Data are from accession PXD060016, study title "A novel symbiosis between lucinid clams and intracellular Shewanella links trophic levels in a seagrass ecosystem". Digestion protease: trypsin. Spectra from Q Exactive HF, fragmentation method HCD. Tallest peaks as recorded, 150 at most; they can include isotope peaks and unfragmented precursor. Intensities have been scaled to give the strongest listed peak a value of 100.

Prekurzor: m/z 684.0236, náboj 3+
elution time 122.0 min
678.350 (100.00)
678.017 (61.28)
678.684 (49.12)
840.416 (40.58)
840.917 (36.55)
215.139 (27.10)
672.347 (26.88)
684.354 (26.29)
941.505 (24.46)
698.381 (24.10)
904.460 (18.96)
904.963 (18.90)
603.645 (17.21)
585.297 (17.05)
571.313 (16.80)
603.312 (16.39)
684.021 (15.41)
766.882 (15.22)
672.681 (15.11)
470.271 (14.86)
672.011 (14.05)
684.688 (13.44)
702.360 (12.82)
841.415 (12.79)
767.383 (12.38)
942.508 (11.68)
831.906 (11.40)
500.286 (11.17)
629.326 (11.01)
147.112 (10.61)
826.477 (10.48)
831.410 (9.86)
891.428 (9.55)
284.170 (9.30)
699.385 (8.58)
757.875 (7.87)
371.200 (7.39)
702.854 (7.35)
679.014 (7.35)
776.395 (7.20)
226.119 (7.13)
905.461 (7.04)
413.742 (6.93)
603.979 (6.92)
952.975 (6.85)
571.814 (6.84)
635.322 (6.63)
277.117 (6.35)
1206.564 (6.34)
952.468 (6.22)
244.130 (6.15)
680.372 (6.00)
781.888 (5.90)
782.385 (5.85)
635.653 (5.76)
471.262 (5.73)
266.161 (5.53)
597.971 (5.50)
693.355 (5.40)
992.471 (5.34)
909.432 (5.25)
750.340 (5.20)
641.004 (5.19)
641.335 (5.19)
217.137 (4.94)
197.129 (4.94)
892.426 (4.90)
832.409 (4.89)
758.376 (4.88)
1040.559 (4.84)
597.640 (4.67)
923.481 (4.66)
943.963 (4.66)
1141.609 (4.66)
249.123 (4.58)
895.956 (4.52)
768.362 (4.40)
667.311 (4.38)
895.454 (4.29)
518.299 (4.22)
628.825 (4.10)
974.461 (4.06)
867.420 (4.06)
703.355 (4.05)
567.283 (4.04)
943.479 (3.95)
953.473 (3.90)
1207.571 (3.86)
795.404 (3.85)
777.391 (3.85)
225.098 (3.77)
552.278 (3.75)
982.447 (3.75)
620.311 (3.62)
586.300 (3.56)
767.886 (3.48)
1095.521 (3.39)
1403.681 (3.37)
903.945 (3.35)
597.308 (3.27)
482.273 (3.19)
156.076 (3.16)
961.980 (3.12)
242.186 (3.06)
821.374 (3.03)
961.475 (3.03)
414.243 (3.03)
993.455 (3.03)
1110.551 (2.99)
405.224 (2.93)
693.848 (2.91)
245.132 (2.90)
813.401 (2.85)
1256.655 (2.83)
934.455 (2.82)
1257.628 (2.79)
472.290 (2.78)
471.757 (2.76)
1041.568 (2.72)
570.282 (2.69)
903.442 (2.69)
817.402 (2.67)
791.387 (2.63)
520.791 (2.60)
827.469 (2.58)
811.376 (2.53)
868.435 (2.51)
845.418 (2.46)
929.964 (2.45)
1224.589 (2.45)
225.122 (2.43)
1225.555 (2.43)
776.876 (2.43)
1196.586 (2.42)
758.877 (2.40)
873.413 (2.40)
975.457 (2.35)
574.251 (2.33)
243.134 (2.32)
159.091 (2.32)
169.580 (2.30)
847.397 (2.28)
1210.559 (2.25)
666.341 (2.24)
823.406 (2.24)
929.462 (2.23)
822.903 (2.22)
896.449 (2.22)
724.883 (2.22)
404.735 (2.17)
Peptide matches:
* EIKFEFDTVDKLDVSHK (99%)
Calculated monoisotopic mass: 2049.0419 Da | Observed mass: 2049.049 Da | Order taken from the database: K3-F4
Interpreted peaks:
mz,ion
147.112,y1
215.139,a2
225.098,int SH
225.122,b2-H2O
242.186,int IK
243.134,b2
244.130,int DK
249.123,int FE-CO
266.161,y2-H2O
277.117,int FE
284.170,y2
371.200,y3
404.735,y7-H2O++
405.224,y7-NH3++
413.742,y7++
414.243,y7++ 13C
470.271,y4
471.262,y8++
500.286,b4-H2O
518.299,b4
520.791,y9++
552.278,int KFEF
567.283,y5-H2O
571.313,y10++
571.814,y10++ 13C
585.297,y5
586.300,y5 13C
603.312,y15+++
603.645,y15+++ 13C
603.979,y15+++ 13C2
620.311,y11-NH3++
628.825,y11++
629.326,b5-H2O
641.004,y16+++
641.335,y16+++ 13C
678.017,p-H2O+++
678.350,p-NH3+++
678.684,p-NH3+++ 13C
679.014,p-NH3+++ 13C2
680.372,y6-H2O
684.021,p+++
684.354,p+++ 13C
684.688,p+++ 13C2
693.355,y12-H2O++
693.848,y12-NH3++
698.381,y6
699.385,y6 13C
702.360,y12++
757.875,y13-H2O++
758.376,y13-H2O++ 13C
758.877,y13-H2O++ 13C2
766.882,y13++
767.383,y13++ 13C
767.886,y13++ 13C2
776.395,b6-H2O
781.888,b13-H2O++
782.385,b13-H2O++ 13C
826.477,y7
831.410,b14-H2O++
831.906,b14-NH3++
832.409,b14-NH3++ 13C
840.416,b14++
840.917,b14++ 13C
841.415,b14++ 13C2
891.428,b7-H2O
892.426,b7-H2O 13C
895.454,y15-H2O++
895.956,y15-H2O++ 13C
904.460,y15++
904.963,y15++ 13C
905.461,y15++ 13C2
909.432,b7
923.481,y8-H2O
941.505,y8
942.508,y8 13C
943.479,b16-H2O++
943.963,b16-NH3++
952.468,b16++
952.975,b16++ 13C
953.473,b16++ 13C2
992.471,b8-H2O
993.455,b8-NH3
1040.559,y9
1041.568,y9 13C
1141.609,y10
1196.586,a10
1206.564,b10-H2O
1207.571,b10-H2O 13C
1224.589,b10
1256.655,y11